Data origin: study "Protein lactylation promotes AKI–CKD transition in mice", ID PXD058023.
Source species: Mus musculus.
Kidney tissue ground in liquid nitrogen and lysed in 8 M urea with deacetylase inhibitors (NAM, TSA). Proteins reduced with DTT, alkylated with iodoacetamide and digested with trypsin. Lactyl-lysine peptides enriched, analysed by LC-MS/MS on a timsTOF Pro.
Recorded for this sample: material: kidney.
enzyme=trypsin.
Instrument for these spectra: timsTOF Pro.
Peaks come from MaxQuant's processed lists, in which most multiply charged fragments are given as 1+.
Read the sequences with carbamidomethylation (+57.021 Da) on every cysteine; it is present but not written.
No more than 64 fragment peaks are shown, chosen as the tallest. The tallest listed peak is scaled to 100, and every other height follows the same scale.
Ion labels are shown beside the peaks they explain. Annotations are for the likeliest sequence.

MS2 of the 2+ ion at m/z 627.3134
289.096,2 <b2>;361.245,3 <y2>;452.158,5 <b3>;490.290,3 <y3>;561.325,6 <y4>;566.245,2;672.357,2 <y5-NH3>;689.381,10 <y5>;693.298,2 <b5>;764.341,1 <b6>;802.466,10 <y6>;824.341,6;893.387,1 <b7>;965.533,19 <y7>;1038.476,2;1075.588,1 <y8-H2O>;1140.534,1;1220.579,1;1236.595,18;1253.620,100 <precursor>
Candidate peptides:
1) CQYLQAEK(hib)K - 0.90
Modifications: hydroxyisobutyrylation on K8 | Theoretical neutral mass: 1252.6122 Da | Precursor error: +0.1 ppm | Share of listed intensity explained: 85% | Bond coverage: 6 of 8 | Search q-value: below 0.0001 | From protein: Myosin-9 (Myh9, Q8VDD5) | Position in protein: 931-939 | Organism: Mus musculus | Observed mass: 1252.612 Da | Order taken from the database: C1-Q2, K8-K9